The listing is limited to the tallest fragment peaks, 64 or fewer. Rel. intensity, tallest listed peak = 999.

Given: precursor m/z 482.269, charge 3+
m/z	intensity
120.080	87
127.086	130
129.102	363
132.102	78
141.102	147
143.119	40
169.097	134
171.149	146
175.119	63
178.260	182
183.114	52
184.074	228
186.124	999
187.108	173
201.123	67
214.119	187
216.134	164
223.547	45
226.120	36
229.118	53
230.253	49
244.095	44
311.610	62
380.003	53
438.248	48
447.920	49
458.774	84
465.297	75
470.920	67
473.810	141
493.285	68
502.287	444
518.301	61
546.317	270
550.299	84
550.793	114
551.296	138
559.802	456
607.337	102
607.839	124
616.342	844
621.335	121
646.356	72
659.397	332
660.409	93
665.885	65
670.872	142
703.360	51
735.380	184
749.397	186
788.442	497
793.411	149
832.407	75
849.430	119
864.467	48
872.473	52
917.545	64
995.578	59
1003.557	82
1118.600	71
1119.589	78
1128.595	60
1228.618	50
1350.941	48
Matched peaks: y1-H2O (129.102), a2 (186.124), y2-NH3 (187.108), int ID-CO (201.123), b2 (214.119), int SK (216.134), int ID (229.118), y7^2 (458.774), y8-H2O^2 (493.285), y8^2 (502.287), y4 (546.317), y9-H2O^2 (550.793), y9-NH3^2 (551.296), y9^2 (559.802), y10-H2O^2 (607.337), y10-NH3^2 (607.839), y10^2 (616.342), b10^2 (621.335), y5 (659.397), y11^2 (665.885), y6 (788.442), y8 (1003.557), y9 (1118.600)
Call: NVIDSKELWRGK
ID confidence: 0.99
Molecular formula: C64H105N19O19
Bond coverage: 9 of 11
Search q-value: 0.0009
Source protein: Mdm2-binding protein (MTBP, Q96DY7)
Protein positions: 231-242
Neutral mass: 1443.785 Da

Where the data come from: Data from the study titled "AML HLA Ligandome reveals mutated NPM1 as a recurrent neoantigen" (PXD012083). Organism(s): Homo sapiens. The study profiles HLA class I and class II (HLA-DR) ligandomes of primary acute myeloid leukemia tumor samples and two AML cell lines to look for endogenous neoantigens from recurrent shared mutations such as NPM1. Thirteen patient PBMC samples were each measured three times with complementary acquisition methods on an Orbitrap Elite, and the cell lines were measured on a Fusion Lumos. Recorded for this sample: clinical group: acute myeloid leukemia; extract: HLA-bound peptides (immunoprecipitation). No protease digestion was performed before the peptides were measured. Peptides were fragmented with HCD.